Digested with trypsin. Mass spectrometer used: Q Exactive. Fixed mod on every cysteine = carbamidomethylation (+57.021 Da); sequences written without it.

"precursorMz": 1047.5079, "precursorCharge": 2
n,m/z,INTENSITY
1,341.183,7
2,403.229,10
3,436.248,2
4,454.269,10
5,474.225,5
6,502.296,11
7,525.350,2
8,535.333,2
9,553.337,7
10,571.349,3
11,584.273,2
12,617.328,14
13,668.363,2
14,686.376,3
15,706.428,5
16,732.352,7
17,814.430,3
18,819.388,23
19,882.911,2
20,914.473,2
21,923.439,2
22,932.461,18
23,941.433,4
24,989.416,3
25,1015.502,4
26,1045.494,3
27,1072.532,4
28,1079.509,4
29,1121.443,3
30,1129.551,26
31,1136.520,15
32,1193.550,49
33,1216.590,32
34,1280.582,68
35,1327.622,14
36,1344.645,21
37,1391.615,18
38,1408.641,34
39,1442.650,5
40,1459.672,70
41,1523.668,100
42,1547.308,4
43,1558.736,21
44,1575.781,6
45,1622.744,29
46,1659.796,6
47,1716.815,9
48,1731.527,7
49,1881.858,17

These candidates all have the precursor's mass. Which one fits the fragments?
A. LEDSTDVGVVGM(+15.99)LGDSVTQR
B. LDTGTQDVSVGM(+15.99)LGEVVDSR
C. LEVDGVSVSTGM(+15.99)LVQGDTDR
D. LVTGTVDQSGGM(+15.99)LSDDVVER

Pick D, LVTGTVDQSGGM(+15.99)LSDDVVER.

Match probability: 99%
Annotated peaks:
mz,ion
403.229,y_3
454.269,b_5-H2O
502.296,y_4
553.337,b_6-H2O
571.349,b_6
617.328,y_5
668.363,b_7-H2O
686.376,b_7
732.352,y_6
814.430,b_8
819.388,y_7
914.473,y_8-H2O
932.461,y_8
941.433,y_18++
1015.502,b_11
1072.532,y_10-CH4SO
1079.509,y_9
1129.551,y_11-CH4SO
1136.520,y_10
1193.550,y_11
1216.590,y_12-CH4SO
1280.582,y_12
1344.645,b_14-H2O
1391.615,y_13-NH3
1408.641,y_13
1459.672,b_15-H2O
1523.668,y_14
1558.736,y_15-CH4SO
1622.744,y_15
1659.796,y_16-CH4SO
1716.815,y_17-CH4SO
1881.858,y_18